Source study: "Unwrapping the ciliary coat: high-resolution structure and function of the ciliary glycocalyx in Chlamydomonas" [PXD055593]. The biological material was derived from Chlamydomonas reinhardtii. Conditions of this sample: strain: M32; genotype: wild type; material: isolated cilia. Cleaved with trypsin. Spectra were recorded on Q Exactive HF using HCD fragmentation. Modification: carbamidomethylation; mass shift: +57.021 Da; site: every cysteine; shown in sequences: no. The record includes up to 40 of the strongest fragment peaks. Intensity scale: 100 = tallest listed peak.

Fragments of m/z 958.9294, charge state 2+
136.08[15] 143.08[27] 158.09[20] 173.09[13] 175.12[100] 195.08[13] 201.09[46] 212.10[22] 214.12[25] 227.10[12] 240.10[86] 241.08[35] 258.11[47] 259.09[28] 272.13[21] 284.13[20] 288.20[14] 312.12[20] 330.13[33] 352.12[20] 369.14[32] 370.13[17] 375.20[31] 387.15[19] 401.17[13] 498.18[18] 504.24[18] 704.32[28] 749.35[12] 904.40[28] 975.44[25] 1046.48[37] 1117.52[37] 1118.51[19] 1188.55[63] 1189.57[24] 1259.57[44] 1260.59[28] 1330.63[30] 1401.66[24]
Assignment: EQEEAAAAAAAAEAEEAER
ID confidence: high
Mods: none
Formula: C76H121N23O35
Cleavages seen: 13 of 18
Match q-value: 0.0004
Source protein: Central apparatus associated protein C1a-34 (CHLRE_06g256450v5, Q45QX4)
Location: 193-211
Taxon: Chlamydomonas reinhardtii
Residues the ladder does not order: E1-Q2, A12-E13, A14-E15, A17-E18
Fragment matches:
175.12  y1
240.10  b2-H2O
1188.55  y12
258.11  b2
201.09  internal EA
1046.48  y10
1117.52  y11
241.08  b2-NH3
330.13  internal EEA
369.14  b3-H2O
375.20  y3
1330.63  y14
259.09  internal EE
704.32  y6
904.40  y8
143.08  internal AA
975.44  y9
214.12  internal AAA
1401.66  y15
272.13  internal EAA
312.12  internal EEA-H2O
158.09  y1-NH3
387.15  b3
498.18  b4-H2O
504.24  y4
370.13  b3-NH3
173.09  internal EA-CO
401.17  internal EEAA